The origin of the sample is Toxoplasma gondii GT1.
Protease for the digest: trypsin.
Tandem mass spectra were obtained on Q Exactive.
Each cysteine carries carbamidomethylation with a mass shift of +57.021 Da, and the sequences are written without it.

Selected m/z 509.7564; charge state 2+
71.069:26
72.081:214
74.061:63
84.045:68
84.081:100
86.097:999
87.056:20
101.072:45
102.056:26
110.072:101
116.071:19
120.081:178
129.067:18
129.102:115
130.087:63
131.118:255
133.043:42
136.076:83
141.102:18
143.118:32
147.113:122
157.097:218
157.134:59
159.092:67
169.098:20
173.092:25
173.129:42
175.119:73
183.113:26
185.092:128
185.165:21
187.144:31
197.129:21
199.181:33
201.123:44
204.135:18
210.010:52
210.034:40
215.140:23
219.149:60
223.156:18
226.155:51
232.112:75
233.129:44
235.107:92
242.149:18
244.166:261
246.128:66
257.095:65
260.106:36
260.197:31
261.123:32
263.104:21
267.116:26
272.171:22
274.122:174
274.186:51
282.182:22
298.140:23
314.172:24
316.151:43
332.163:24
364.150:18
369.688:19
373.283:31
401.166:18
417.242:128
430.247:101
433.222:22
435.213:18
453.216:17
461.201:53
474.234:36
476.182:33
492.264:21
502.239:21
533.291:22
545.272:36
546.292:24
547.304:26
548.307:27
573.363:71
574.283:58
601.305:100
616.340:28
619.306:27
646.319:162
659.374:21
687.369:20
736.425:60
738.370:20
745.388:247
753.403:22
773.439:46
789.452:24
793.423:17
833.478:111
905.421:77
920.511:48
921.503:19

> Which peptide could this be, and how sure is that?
{"LCVTDWPK": "confident"}

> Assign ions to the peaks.
y(1) at 147.113 | y(2) at 244.166 | y(3) at 430.247 | y(4) at 545.272 | y(5) at 646.319 | y(6) at 745.388 | y(7) at 905.421 | y(7)++ at 453.216 | b(2) at 274.122 | b(4) at 474.234 | y(1)-H2O at 129.102 | y(1)-NH3 at 130.087 | y(2)-H2O at 226.155 | a(2) at 246.128 | int. VTD-H2O at 298.140 | int. VTD at 316.151 | int. CVTD at 476.182 | immonium V at 72.081 | immonium T at 74.061 | immonium K-NH3 at 84.081 | immonium L/I at 86.097 | immonium C(cam) at 133.043 | immonium W at 159.092

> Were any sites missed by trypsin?
Count: 0.

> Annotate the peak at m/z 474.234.
m/z 474.234: b(4), the first 4 residues (LCVT), charge 1+.

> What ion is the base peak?
At m/z 86.097: immonium L/I, corresponding to the immonium ion of leucine or isoleucine.